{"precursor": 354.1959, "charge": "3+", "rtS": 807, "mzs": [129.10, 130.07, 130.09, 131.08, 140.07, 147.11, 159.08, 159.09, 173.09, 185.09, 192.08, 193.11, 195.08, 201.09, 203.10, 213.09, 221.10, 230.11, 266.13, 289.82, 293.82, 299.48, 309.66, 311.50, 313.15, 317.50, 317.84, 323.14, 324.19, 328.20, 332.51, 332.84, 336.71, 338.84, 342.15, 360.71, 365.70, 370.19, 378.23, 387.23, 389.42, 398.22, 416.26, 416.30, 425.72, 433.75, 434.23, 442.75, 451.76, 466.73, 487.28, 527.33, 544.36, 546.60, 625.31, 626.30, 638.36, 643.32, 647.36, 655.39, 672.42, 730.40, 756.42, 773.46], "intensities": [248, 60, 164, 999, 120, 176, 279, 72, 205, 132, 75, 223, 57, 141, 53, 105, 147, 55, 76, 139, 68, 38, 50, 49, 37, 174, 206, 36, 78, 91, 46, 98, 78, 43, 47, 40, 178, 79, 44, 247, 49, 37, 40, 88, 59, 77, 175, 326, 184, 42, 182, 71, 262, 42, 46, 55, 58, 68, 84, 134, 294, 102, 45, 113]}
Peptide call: SAETQQRIK [99%]
PTMs: none | Error: -1.3 ppm | Explained intensity: 56% | Cleavages seen: 7 of 8 | Measured neutral mass: 1059.566 Da | Order not shown by the fragments: R7-I8
Peak annotations:
y1-H2O: 129.10
y1-NH3: 130.09
a2: 131.08
y1: 147.11
b2: 159.08
internal AE-CO: 173.09
internal AE: 201.09
internal TQ: 230.11
y5-NH3^2: 328.20
y5^2: 336.71
y6-H2O^2: 378.23
y6^2: 387.23
y3: 416.30
y7-H2O^2: 442.75
y7^2: 451.76
y8^2: 487.28
y4-NH3: 527.33
y4: 544.36
y5-NH3: 655.39
y5: 672.42
y6: 773.46

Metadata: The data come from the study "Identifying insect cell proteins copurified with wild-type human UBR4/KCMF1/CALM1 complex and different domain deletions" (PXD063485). The origin of the sample is Trichoplusia ni. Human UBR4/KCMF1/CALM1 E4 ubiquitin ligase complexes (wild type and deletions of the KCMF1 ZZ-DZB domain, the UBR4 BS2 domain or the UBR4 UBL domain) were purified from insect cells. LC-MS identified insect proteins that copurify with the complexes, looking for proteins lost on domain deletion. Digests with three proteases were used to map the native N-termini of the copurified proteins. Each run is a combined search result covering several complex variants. Sample details: strain: High Five cells; material: purified recombinant human UBR4/KCMF1/CALM1 complex with copurified insect proteins; extract: HisTrap affinity and size-exclusion purification. Proteins were cut into peptides with trypsin. The measurements used Orbitrap Exploris 480 as the mass spectrometer and HCD for fragmentation.